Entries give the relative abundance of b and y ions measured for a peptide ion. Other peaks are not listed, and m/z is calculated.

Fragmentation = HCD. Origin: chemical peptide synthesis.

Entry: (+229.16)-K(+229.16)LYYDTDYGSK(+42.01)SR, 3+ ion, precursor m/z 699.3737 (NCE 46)
-----
175.119 789 "y1"
262.151 180 "y2"
294.218 789 "b1++"
350.760 440 "b2++"
513.823 50 "b4++"
519.289 110 "y4"
571.337 549 "b5++"
576.310 320 "y5"
587.428 330 "b1"
621.860 80 "b6++"
679.374 350 "b7++"
700.512 90 "b2"
739.373 999 "y6"
854.400 110 "y7"
863.576 60 "b3"
955.448 230 "y8"
1070.475 50 "y9"
1233.538 80 "y10"
-----

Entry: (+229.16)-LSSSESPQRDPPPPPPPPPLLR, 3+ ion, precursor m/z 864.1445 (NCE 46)
-----
175.119 470 "y1"
288.203 50 "y2"
298.200 30 "y5++"
343.254 350 "b1"
346.726 60 "y6++"
395.253 80 "y7++"
401.287 20 "y3"
430.286 200 "b2"
443.779 50 "y8++"
492.305 30 "y9++"
498.340 90 "y4"
517.318 190 "b3"
595.393 220 "y5"
601.322 130 "b9++"
604.350 240 "b4"
658.836 999 "b10++"
692.445 320 "y6"
707.362 639 "b11++"
733.393 569 "b5"
755.889 110 "b12++"
789.498 430 "y7"
804.415 60 "b13++"
820.425 450 "b6"
852.941 20 "b14++"
886.551 410 "y8"
917.478 10 "b7"
983.604 300 "y9"
1045.536 60 "b8"
1080.656 250 "y10"
1177.709 80 "y11"
1201.637 20 "b9"
1274.762 120 "y12"
1316.664 20 "b10"
-----

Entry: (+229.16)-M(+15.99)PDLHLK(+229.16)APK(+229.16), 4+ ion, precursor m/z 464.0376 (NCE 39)
-----
237.168 30 "y2++"
376.276 160 "y1"
377.206 110 "b1"
384.594 220 "y6+++"
420.218 60 "b5++"
422.288 90 "y7+++"
437.262 30 "b7+++"
451.315 729 "y4++"
473.328 579 "y2"
492.982 40 "y9+++"
507.857 999 "y5++"
544.366 190 "y3"
576.387 160 "y6++"
589.285 200 "b3"
632.929 20 "y7++"
702.369 130 "b4"
738.969 10 "y9++"
-----

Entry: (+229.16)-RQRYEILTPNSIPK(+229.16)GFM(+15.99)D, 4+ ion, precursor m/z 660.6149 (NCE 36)
-----
134.045 33 "y1"
281.080 433 "y2"
321.517 17 "b5+++"
335.719 33 "b3++"
359.212 17 "b6+++"
396.907 33 "b7+++"
428.149 33 "y3"
430.589 166 "b8+++"
462.940 117 "b9+++"
470.244 766 "y6++"
481.772 250 "b5++"
485.170 50 "y4"
500.954 300 "b10+++"
514.330 17 "b2"
526.786 33 "y7++"
529.965 166 "b11+++"
538.314 100 "b6++"
594.856 266 "b7++"
645.380 932 "b8++"
693.906 67 "b9++"
719.097 250 "b14+++"
738.104 100 "b15+++"
750.928 999 "b10++"
787.127 67 "b16+++"
794.444 866 "b11++"
842.428 83 "y5"
850.986 100 "b12++"
939.481 982 "y6"
-----